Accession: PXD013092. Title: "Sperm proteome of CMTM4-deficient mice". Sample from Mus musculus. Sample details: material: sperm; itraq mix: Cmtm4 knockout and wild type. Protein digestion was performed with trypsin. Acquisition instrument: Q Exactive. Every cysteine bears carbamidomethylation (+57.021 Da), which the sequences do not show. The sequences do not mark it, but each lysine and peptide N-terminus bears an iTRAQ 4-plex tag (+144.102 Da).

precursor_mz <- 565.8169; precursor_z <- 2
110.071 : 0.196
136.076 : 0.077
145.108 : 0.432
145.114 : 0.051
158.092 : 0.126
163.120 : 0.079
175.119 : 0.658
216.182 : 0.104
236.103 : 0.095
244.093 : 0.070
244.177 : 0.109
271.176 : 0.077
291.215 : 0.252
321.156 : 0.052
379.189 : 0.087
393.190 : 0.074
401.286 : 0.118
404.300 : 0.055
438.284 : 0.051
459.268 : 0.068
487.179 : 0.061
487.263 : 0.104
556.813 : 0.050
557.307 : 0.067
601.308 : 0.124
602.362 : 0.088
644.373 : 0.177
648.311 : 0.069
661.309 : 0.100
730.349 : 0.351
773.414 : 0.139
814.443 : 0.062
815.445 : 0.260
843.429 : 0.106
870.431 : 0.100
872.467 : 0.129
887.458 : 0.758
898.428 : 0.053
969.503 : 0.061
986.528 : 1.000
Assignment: VNENELLR 99%
Modifications: only the fixed ones; Chemical formula: C45[13C]3H83N14[15N]O16; Theoretical neutral mass: 1129.6213 Da; Mass error: -1.8 ppm; Share of listed intensity explained: 57%; Backbone bonds with an ion: 7 of 7; Species: Mus musculus; Measured neutral mass: 1129.619 Da
Peak identities:
- 887.458: y7
- 175.119: y1
- 145.108: whole tag
- 730.349: b5
- 644.373: y5
- 773.414: y6
- 158.092: y1-NH3
- 601.308: b4
- 401.286: y3
- 244.177: b1
- 843.429: b6
- 487.263: b3
- 216.182: a1
- 870.431: y7-NH3
- 271.176: y2-NH3
- 244.093: internal-NE
- 459.268: a3
- 557.307: p-NH3 2+
- 487.179: internal-NENE
- 556.813: p-H2O 2+